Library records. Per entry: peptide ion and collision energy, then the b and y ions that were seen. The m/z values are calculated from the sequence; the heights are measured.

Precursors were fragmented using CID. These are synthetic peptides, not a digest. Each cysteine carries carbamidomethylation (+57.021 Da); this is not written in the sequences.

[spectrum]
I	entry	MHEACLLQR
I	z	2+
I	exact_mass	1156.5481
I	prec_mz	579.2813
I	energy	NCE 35
m/z  RA  label
175.119  2  y1
235.097  1  b4(2+)
265.176  1  y4(2+)
269.107  45  b2
303.178  7  y2
315.112  1  b5(2+)
345.192  1  y5(2+)
371.654  1  b6(2+)
398.149  26  b3
416.262  15  y3
445.232  1  y7(2+)
469.186  9  b4
492.225  1  b8(2+)
513.761  52  y8(2+)
529.346  11  y4
629.217  6  b5
689.376  22  y5
742.301  13  b6
760.413  43  y6
855.385  14  b7
889.456  100  y7
983.444  7  b8
1026.515  5  y8

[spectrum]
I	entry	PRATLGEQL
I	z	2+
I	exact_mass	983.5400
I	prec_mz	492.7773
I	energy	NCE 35
m/z  RA  label
213.627  1  b4(2+)
254.161  7  b2
260.160  13  y2
270.169  1  b5(2+)
298.679  1  b6(2+)
325.198  2  b3
363.201  26  b7(2+)
389.203  1  y3
426.246  10  b4
427.230  100  b8(2+)
444.251  1  y8(2+)
446.225  4  y4
539.330  36  b5
559.309  4  y5
596.352  16  b6
660.356  1  y6
725.394  52  b7
731.393  3  y7
853.453  14  b8
887.495  1  y8

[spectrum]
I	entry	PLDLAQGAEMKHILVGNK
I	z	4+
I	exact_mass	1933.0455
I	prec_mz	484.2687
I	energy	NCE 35
m/z  RA  label
147.113  2  y1
209.126  1  y4(2+)
211.144  14  b2
260.829  2  y7(3+)
261.156  2  y2
265.668  4  y5(2+)
303.527  2  y8(3+)
318.177  16  y3
322.211  8  y6(2+)
326.171  24  b3
347.208  4  y9(3+)
390.740  9  y7(2+)
413.901  6  y11(3+)
417.246  47  y4
431.220  11  b12(3+)
432.908  39  y12(3+)
439.255  34  b4
454.787  6  y8(2+)
468.915  21  b13(3+)
475.594  56  y13(3+)
499.273  13  y14(3+)
506.610  12  b14(3+)
510.292  43  b5
520.308  14  y9(2+)
530.330  41  y5
536.968  17  y15(3+)
539.632  4  b15(3+)
584.829  19  y10(2+)
596.654  9  b17(3+)
620.348  16  y11(2+)
638.351  23  b6
643.414  7  y6
646.327  33  b12(2+)
648.858  100  y12(2+)
695.372  16  b7
702.869  14  b13(2+)
712.888  20  y13(2+)
748.406  22  y14(2+)
759.411  4  b14(2+)
766.409  2  b8
780.473  7  y7
804.948  6  y15(2+)
808.945  2  b15(2+)
837.456  1  b16(2+)
862.462  3  y16(2+)
894.477  1  b17(2+)
895.452  3  b9
908.568  1  y8
1026.492  1  b10
1039.608  1  y9
1154.587  1  b11
1168.651  1  y10
1291.646  1  b12

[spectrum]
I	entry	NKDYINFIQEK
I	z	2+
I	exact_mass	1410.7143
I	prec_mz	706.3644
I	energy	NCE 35
m/z  RA  label
243.145  14  b2
276.155  5  y2
317.663  1  b5(2+)
358.172  19  b3
404.214  13  y3
446.250  1  y7(2+)
448.219  1  b7(2+)
517.298  18  y4
521.235  13  b4
527.782  1  y8(2+)
585.295  1  y9(2+)
633.312  3  b10(2+)
634.320  25  b5
649.343  28  y10(2+)
664.366  22  y5
748.362  5  b6
778.409  65  y6
891.493  43  y7
895.431  9  b7
1008.515  18  b8
1054.557  64  y8
1136.573  7  b9
1169.584  100  y9
1265.616  8  b10
1297.679  1  y10

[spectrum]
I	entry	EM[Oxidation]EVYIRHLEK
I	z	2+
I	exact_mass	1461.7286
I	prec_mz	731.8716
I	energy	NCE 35
m/z  RA  label
276.155  11  y2
277.085  6  b2
341.703  1  y5(2+)
389.239  11  y3
398.245  3  y6(2+)
406.128  7  b3
469.226  8  b7(2+)
479.777  2  y7(2+)
505.196  5  b4
526.298  16  y4
529.311  22  y8(2+)
537.755  8  b8(2+)
593.833  28  y9(2+)
594.298  28  b9(2+)
658.819  95  b10(2+)
667.350  100  y10(2+)
668.260  64  b5
682.399  54  y5
781.344  5  b6
795.484  18  y6
937.445  10  b7
958.547  44  y7
1057.615  16  y8
1074.504  10  b8
1186.658  11  y9
1187.588  28  b9
1316.630  8  b10
1333.693  2  y10

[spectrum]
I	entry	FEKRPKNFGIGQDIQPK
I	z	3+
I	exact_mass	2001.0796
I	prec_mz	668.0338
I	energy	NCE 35
m/z  RA  label
203.110  1  b3(2+)
243.158  1  y4(2+)
244.166  19  y2
277.118  2  b2
281.161  1  b4(2+)
300.671  1  y5(2+)
329.687  1  b5(2+)
372.224  2  y3
393.211  1  y7(2+)
393.735  3  b6(2+)
405.213  1  b3
449.753  1  y8(2+)
450.756  4  b7(2+)
478.264  1  y9(2+)
485.308  29  y4
524.290  17  b8(2+)
552.801  12  b9(2+)
561.314  10  b4
600.335  17  y5
608.820  2  y11(2+)
609.343  70  b10(2+)
637.854  15  b11(2+)
658.367  8  b5
701.883  6  b12(2+)
721.394  6  y13(2+)
728.394  9  y6
759.397  76  b13(2+)
785.415  58  y7
786.462  25  b6
799.444  10  y14(2+)
815.939  20  b14(2+)
863.492  29  y15(2+)
879.968  100  b15(2+)
898.499  10  y8
900.505  6  b7
928.013  5  y16(2+)
928.494  5  b16(2+)
955.521  16  y9
1047.573  2  b8
1102.589  4  y10
1104.595  2  b9
1216.632  2  y11
1217.679  2  b10
1274.700  1  b11
1344.727  1  y12
1402.759  1  b12
1441.780  1  y13
1517.786  1  b13
1630.870  1  b14

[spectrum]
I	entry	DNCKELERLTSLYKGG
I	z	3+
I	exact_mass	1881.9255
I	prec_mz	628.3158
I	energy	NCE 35
m/z  RA  label
230.077  6  b2
261.156  11  y3
269.155  1  y5(2+)
324.126  1  b5(2+)
363.195  1  y7(2+)
380.668  1  b6(2+)
390.108  9  b3
424.219  9  y4
445.190  2  b7(2+)
497.788  21  y9(2+)
518.203  4  b4
523.240  10  b8(2+)
537.303  7  y5
562.309  18  y10(2+)
579.782  10  b9(2+)
618.851  36  y11(2+)
624.335  1  y6
630.306  1  b10(2+)
647.245  14  b5
683.372  54  y12(2+)
725.383  11  y7
730.364  42  b12(2+)
747.420  52  y13(2+)
760.329  6  b6
811.896  100  b13(2+)
827.435  22  y14(2+)
838.467  7  y8
875.943  42  b14(2+)
884.457  2  y15(2+)
889.372  6  b7
994.568  2  y9
1045.473  4  b8
1123.611  2  y10
1158.557  1  b9
1236.695  1  y11
1259.605  1  b10
1346.637  1  b11
1365.737  1  y12
1459.721  2  b12
1622.784  1  b13

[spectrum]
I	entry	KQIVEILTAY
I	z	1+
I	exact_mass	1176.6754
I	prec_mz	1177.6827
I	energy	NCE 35
m/z  RA  label
370.245  1  b3
467.250  1  y4
469.313  2  b4
580.334  1  y5
598.356  5  b5
709.377  1  y6
711.440  16  b6
808.445  1  y7
824.524  30  b7
921.529  1  y8
925.572  33  b8
996.609  100  b9
1049.588  1  y9

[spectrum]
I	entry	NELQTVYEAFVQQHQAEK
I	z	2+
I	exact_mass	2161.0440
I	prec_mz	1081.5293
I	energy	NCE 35
m/z  RA  label
347.193  4  y3
357.177  8  b3
475.251  7  y4
485.235  3  b4
586.283  5  b5
593.304  1  y10(2+)
612.310  19  y5
685.352  10  b6
739.357  2  y12(2+)
740.369  14  y6
788.891  2  y13(2+)
839.415  13  y14(2+)
844.407  1  b14(2+)
848.415  5  b7
868.427  41  y7
903.444  16  y15(2+)
908.437  1  b15(2+)
959.987  22  y16(2+)
967.496  40  y8
977.457  6  b8
1008.477  5  b17(2+)
1024.508  2  y17(2+)
1048.495  10  b9
1114.564  47  y9
1185.601  50  y10
1195.563  8  b10
1294.631  8  b11
1314.644  41  y11
1422.690  3  b12
1477.707  100  y12
1550.749  4  b13
1576.775  16  y13
1677.823  19  y14
1687.807  7  b14
1805.882  3  y15
1815.866  7  b15
1886.903  3  b16
1918.966  1  y16

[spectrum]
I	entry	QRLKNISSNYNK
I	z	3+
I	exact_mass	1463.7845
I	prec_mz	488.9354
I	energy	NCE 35
m/z  RA  label
147.113  3  y1
199.629  1  b3(2+)
212.613  1  y3(2+)
261.156  4  y2
263.677  3  b4(2+)
269.635  1  y4(2+)
285.167  6  b2
320.698  9  b5(2+)
356.667  2  y6(2+)
377.240  1  b6(2+)
398.251  19  b3
424.219  7  y3
464.272  2  b8(2+)
470.230  1  y8(2+)
521.294  8  b9(2+)
526.346  40  b4
534.278  2  y9(2+)
538.262  9  y4
590.820  3  y10(2+)
602.825  6  b10(2+)
625.294  48  y5
640.389  9  b5
668.870  19  y11(2+)
712.326  100  y6
753.473  3  b6
825.410  18  y7
840.505  1  b7
927.537  1  b8
939.453  4  y8
1041.580  1  b9
1067.548  1  y9
1180.632  1  y10

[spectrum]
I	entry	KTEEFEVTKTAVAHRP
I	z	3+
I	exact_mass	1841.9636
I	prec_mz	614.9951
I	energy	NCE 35
m/z  RA  label
230.150  1  b2
240.638  1  y4(2+)
272.172  3  y2
290.172  2  y5(2+)
359.193  2  b3
376.214  10  y7(2+)
409.231  11  y3
432.211  2  b7(2+)
440.262  4  y8(2+)
480.268  18  y4
482.735  5  b8(2+)
488.235  3  b4
540.320  12  y10(2+)
546.782  5  b9(2+)
579.336  34  y5
597.306  61  b10(2+)
604.841  4  y11(2+)
632.825  11  b11(2+)
635.304  2  b5
650.373  16  y6
678.375  8  y12(2+)
682.359  7  b12(2+)
717.877  3  b13(2+)
742.896  4  y13(2+)
751.421  18  y7
764.346  7  b6
786.407  6  b14(2+)
807.418  27  y14(2+)
857.942  100  y15(2+)
863.415  25  b7
864.457  14  b15(2+)
879.516  3  y8
964.462  13  b8
980.564  1  y9
1092.557  4  b9

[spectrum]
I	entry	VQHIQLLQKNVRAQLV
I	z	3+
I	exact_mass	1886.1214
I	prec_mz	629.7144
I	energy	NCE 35
m/z  RA  label
183.100  1  b3(2+)
228.134  3  b2
231.170  1  y2
303.672  1  b5(2+)
343.221  1  y6(2+)
359.229  1  y3
360.214  1  b6(2+)
365.193  5  b3
400.243  1  y7(2+)
416.756  1  b7(2+)
430.266  1  y4
464.290  2  y8(2+)
478.277  2  b4
480.785  1  b8(2+)
528.320  1  y9(2+)
544.832  1  b9(2+)
586.367  6  y5
601.854  3  b10(2+)
606.336  2  b5
641.404  2  y11(2+)
651.388  2  b11(2+)
685.436  4  y6
705.433  5  y12(2+)
719.420  3  b6
729.439  2  b12(2+)
761.975  25  y13(2+)
764.957  2  b13(2+)
799.478  9  y7
828.986  17  b14(2+)
830.504  100  y14(2+)
832.504  5  b7
885.529  27  b15(2+)
894.534  3  y15(2+)
927.573  3  y8
960.562  3  b8
1055.632  1  y9
1088.657  1  b9
1168.716  1  y10
1202.700  1  b10
1281.800  1  y11
1301.769  1  b11
1409.859  1  y12